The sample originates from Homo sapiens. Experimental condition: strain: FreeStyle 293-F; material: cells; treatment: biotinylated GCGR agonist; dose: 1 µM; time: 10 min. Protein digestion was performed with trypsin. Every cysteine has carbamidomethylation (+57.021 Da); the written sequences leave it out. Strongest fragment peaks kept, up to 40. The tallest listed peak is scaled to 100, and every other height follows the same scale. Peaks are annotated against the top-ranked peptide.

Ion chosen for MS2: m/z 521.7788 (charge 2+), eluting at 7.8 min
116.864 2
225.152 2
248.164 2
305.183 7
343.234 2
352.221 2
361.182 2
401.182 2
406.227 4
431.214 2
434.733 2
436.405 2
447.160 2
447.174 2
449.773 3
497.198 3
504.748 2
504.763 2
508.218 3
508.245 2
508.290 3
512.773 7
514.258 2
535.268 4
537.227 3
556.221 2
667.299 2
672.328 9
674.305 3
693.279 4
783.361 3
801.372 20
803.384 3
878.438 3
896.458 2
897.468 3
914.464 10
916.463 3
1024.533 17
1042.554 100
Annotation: 248.164 -> y2, 305.183 -> y3, 343.234 -> a3, 361.182 -> b6-NH3++, 406.227 -> y4, 497.198 -> int(EHET), 508.290 -> b4, 512.773 -> precursor-H2O++, 535.268 -> y5, 672.328 -> y6, 783.361 -> y7-H2O, 801.372 -> y7, 878.438 -> b8-H2O, 896.458 -> b8, 914.464 -> y8, 1042.554 -> precursor
Call: KIEHETGTK
Assignment confidence: 99%
Modified residues: none | Precursor mass error: -2.3 ppm | Intensity explained: 72% | Bond coverage: 8 of 8 | From protein: Insulin-like growth factor 2 mRNA-binding protein 2 (IGF2BP2, Q9Y6M1) | Location: 299-307